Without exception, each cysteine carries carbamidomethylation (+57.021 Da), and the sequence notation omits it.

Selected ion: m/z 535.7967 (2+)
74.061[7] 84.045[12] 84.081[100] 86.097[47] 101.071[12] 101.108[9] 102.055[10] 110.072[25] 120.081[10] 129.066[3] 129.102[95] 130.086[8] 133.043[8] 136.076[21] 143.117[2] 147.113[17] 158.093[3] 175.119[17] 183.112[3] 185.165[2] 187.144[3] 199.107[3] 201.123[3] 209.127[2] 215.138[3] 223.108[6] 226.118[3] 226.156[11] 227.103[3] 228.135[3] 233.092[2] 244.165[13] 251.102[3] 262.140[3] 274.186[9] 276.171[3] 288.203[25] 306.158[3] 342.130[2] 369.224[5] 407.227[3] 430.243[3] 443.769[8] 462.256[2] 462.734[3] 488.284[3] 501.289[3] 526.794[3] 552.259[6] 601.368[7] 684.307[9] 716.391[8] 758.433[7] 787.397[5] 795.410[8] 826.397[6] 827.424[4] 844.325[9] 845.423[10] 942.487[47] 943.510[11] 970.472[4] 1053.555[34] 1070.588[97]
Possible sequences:
1) KPEDIAEIR - 0.99
Modifications: none | Molecular formula: C46H79N13O16 | Cleavages seen: 7 of 8 | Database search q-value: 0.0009 | Protein's organism: Nematostella vectensis
Labelled peaks:
84.05: immonium E-H2O
84.08: immonium K-NH3
86.10: immonium L/I
101.11: a1
102.06: immonium E
158.09: y1-NH3
175.12: y1
209.13: b2-NH3
226.16: b2
227.10: b4-NH3++
288.20: y2
342.13: internal PED
488.28: y4
526.79: precursor-H2O++
601.37: y5
716.39: y6
827.42: y7-H2O
942.49: y8
1070.59: precursor

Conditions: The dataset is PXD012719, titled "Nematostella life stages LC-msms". The sample was taken from Nematostella vectensis. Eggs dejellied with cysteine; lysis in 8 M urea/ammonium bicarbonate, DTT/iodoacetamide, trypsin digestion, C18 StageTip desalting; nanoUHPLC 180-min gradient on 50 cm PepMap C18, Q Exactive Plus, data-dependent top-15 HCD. The digest was prepared with trypsin. Fragment peaks have been charge-reduced to 1+ wherever their charge could be determined.